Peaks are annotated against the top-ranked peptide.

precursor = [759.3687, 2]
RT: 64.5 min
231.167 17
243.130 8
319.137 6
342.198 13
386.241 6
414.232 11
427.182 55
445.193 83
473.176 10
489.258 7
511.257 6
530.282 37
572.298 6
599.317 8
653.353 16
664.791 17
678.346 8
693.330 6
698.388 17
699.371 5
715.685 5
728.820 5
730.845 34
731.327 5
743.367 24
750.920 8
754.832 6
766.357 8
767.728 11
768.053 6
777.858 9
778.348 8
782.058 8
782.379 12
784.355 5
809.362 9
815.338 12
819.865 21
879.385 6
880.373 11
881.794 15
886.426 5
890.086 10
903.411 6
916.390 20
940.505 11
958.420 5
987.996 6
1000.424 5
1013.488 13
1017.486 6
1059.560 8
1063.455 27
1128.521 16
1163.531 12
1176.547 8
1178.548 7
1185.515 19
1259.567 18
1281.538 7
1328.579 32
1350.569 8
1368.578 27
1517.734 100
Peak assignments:
| m/z | ion |
|---|---|
| 1517.734 | prec |
| 1063.455 | y9 |
| 916.390 | y8 |
| 342.198 | b3 |
| 1176.547 | y10 |
| 243.130 | b2 |
Assignment: EIVLFMDDPDAPR
Chance of being right: 90%
Modifications: none
Formula: C67H104N16O22S
Calculated mass: 1516.7232 Da
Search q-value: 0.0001

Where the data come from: Organism(s): Cuniculiplasma divulgatum. Recorded for this sample: strain: S5 (JCM 30642T); material: cells; medium: modified DSMZ medium 88. The proteins had been digested by trypsin.